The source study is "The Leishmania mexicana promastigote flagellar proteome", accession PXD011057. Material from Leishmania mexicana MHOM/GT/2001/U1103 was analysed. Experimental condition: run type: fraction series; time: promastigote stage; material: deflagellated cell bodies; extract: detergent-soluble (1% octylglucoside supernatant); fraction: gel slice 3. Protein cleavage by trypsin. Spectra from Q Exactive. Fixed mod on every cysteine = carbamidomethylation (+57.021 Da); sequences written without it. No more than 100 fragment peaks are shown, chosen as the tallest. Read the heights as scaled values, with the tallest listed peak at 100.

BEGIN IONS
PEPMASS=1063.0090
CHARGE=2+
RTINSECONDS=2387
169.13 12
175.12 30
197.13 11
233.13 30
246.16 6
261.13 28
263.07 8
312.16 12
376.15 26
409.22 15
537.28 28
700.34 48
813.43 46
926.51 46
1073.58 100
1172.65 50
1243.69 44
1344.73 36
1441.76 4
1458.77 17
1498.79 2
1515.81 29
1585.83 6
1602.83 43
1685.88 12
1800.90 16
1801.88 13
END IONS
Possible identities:
1. M(ox)LDM(ox)SGNTAVFLLYQYAR 0.99
Modifications: oxidation on M1 and oxidation on M4; Formula: C94H145N23O29S2; Calculated monoisotopic mass: 2124.0020 Da; Intensity explained: 89%; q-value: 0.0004; Protein: arginine--tRNA ligase (LMXM_27_1310, E9AZ37); Organism: Leishmania mexicana; Observed mass: 2124.003 Da
Annotated peaks: y1 = 175.12, y2 = 246.16, y3 = 409.22, y4 = 537.28, y5 = 700.34, y6 = 813.43, y7 = 926.51, y8 = 1073.58, y9 = 1172.65, y10 = 1243.69, y11 = 1344.73, y12 = 1458.77, y14 = 1602.83, b2 = 261.13, b3 = 376.15, y16-CH4SO = 1800.90, b2-CH4SO = 197.13, b3-CH4SO = 312.16, a2 = 233.13, internal DM(ox) = 263.07